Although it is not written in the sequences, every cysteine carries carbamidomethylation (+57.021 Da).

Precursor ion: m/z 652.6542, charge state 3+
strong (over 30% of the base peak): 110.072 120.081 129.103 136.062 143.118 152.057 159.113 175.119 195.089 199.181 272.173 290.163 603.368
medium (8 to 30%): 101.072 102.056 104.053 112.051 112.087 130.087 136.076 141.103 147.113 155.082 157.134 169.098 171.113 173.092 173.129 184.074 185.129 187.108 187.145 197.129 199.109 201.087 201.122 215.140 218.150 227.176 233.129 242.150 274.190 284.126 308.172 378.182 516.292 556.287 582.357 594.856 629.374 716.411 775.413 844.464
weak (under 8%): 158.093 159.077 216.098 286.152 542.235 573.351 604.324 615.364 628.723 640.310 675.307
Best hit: SVQSGSFFSNAGASLQNVR, probability 0.90
Elemental formula: C83H130N26O29; Monoisotopic mass: 1954.9497 Da; Mass error: -4.6 ppm; Share of listed intensity explained: 30%; Bond coverage: 7 of 18; Taxon: Neurospora crassa; Neutral mass: 1954.941 Da
Fragment ions:
  101.072 imm Q
  112.087 imm R-NH3
  120.081 imm F
  158.093 y1-NH3
  159.113 a2
  169.098 b2-H2O
  175.119 y1
  187.108 b2
  216.098 GAS internal
  274.190 y2
  516.292 y4
  629.374 y5
  675.307 b7-H2O
  716.411 y6
  844.464 y8

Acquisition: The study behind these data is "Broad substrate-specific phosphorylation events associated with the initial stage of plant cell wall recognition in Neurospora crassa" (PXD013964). Sampled organism(s): Neurospora crassa. Proteins were digested with trypsin. The instrument in this experiment was Q Exactive.